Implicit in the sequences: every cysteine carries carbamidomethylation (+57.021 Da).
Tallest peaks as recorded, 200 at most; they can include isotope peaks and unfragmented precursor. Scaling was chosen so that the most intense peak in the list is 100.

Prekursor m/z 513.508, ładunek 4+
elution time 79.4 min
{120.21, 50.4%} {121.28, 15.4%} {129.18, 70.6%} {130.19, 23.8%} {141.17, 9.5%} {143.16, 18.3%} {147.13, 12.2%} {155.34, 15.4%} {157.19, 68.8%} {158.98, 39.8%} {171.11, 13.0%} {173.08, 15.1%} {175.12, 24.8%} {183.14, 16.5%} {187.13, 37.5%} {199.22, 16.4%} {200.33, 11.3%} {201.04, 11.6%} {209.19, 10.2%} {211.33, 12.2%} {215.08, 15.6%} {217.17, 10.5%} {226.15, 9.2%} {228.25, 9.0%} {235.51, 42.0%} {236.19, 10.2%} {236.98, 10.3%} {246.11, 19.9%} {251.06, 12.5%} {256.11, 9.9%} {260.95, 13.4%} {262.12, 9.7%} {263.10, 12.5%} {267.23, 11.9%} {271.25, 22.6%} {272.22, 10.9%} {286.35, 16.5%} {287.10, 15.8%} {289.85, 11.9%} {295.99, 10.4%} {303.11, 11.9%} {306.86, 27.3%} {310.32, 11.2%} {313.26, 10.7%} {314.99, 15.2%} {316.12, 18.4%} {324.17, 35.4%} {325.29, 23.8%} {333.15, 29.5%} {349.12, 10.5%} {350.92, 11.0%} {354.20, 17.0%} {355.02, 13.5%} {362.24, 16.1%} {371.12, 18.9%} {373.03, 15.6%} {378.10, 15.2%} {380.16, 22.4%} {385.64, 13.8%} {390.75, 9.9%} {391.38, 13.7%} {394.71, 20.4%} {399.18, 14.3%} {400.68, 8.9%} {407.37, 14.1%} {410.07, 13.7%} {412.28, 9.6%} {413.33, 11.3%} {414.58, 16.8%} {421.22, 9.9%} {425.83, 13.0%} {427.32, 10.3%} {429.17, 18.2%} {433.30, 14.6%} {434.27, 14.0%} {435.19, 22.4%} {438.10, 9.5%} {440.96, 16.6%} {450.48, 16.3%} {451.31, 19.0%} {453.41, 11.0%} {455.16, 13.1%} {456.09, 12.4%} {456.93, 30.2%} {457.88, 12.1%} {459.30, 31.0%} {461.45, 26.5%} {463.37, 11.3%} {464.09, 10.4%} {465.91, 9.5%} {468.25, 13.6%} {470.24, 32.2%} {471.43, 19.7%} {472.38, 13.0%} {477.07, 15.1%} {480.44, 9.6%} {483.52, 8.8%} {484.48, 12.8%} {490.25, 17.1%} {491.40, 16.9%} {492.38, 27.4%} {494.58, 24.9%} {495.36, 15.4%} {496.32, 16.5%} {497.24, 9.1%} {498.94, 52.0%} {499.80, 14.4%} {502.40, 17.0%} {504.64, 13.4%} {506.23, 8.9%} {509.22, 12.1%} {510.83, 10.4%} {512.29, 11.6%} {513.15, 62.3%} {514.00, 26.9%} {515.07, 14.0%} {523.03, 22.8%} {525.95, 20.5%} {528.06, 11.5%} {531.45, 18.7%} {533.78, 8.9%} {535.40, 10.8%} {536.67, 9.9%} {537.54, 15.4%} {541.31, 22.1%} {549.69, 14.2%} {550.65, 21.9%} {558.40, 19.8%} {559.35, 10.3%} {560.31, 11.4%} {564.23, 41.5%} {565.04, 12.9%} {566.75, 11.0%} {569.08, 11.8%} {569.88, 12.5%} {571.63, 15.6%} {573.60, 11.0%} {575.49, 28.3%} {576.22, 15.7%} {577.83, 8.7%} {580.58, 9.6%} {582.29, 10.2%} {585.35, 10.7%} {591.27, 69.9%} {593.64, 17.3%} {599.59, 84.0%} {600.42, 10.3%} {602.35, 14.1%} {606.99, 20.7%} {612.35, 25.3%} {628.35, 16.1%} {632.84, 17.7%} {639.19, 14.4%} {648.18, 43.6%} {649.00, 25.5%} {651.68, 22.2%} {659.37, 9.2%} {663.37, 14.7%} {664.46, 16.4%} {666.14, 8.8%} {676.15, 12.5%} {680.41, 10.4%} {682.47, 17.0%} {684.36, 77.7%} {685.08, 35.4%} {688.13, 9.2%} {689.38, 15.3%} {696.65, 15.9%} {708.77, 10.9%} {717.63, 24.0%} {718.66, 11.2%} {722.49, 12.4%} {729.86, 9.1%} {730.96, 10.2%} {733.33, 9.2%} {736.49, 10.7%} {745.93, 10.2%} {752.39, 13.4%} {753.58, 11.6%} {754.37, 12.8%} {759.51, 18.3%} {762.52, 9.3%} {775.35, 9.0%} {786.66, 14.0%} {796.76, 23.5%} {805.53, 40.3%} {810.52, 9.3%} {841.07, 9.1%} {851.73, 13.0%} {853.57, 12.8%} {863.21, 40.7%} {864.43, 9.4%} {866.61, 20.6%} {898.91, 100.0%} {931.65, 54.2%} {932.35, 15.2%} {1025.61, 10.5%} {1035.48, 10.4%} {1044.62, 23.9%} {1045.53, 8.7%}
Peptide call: VGVADEIWHLGDFAAHASR
Reliability: very strong, 99%
Other candidates: none in contention
Formula: C92H135N27O27 | Calculated mass: 2050.0021 Da | Cleavages seen: 12 of 18 | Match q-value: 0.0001 | Protein match: Calcineurin-like phosphoesterase domain-containing protein (TK0001_2517, A0A2N9AP85) | Position in protein: 42-60 | Species: Methylorubrum extorquens | Measured neutral mass: 2050.003 Da
What each peak is:
* 175.12 = y1
* 262.12 = y2
* 333.15 = y3
* 470.24 = y4
* 541.31 = y5
* 612.35 = y6
* 591.27 = y11^2
* 456.93 = y12^3
* 805.53 = y14^2
* 863.21 = y15^2
* 898.91 = y16^2
* 599.59 = y16^3
* 157.19 = b2
* 256.11 = b3
* 129.18 = a2
* 684.36 = b7 or y12^2
* 120.21 = Imm-F
* 158.98 = Imm-W

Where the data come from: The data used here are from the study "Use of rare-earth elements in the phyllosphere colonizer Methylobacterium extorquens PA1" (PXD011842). This sample is of Methylorubrum extorquens PA1 origin. Sample conditions: strain: PA1; material: bacterial cells. For digestion, trypsin was used. Instrument: Orbitrap Fusion; fragmentation: HCD. Fragment m/z values are accurate only to about 0.5.